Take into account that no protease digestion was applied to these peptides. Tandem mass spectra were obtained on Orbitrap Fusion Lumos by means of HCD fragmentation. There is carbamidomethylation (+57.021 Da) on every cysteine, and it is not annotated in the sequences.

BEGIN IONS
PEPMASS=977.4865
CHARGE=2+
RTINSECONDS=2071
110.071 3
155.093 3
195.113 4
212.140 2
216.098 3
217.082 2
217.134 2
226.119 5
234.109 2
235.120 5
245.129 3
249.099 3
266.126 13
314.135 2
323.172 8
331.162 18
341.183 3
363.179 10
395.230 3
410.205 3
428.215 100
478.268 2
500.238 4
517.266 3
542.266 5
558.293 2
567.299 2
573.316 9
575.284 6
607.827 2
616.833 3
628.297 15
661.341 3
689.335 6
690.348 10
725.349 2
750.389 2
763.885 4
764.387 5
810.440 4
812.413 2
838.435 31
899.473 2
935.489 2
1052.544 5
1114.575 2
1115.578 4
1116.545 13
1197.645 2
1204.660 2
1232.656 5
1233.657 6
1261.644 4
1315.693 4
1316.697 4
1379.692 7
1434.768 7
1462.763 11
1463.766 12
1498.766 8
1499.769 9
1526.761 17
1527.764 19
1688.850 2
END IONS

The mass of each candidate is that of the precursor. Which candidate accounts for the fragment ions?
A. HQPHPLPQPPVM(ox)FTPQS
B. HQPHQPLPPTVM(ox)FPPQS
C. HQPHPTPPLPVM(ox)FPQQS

Answer: B, HQPHQPLPPTVM(ox)FPPQS.

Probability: 99%
Ion assignments: H immonium (110.071) | int(PP) (195.113) | y2-H2O (216.098) | y2-NH3 (217.082) | int(FP-CO) (217.134) | int(QP) (226.119) | y2 (234.109) | int(PH) (235.120) | int(FP) (245.129) | b2-NH3 (249.099) | b2 (266.126) | y3-NH3 (314.135) | int(PPQ) (323.172) | y3 (331.162) | b3 (363.179) | int(PPTV) (395.230) | y4-H2O (410.205) | y4 (428.215) | b4 (500.238) | int(PPTVM(ox)) (542.266) | b10-H2O 2+ (558.293) | b10 2+ (567.299) | int(PHQPL) (573.316) | y5 (575.284) | b11-H2O 2+ (607.827) | b11 2+ (616.833) | b5 (628.297) | int(PPTVM(ox)F) (689.335) | b12 2+ (690.348) | b6 (725.349) | b13 2+ (763.885) | b13 2+ isotope (764.387) | a7 (810.440) | b14 2+ (812.413) | b7 (838.435) | b8 (935.489) | y10-CH4SO (1052.544) | b10-H2O (1115.578) | y10 (1116.545) | a11 (1204.660) | b11 (1232.656) | b11 isotope (1233.657) | b12-CH4SO (1315.693) | b12-CH4SO isotope (1316.697) | b12 (1379.692) | b13-CH4SO (1462.763) | b13-CH4SO isotope (1463.766) | a13 (1498.766) | a13 isotope (1499.769) | b13 (1526.761) | b13 isotope (1527.764) | y15 (1688.850)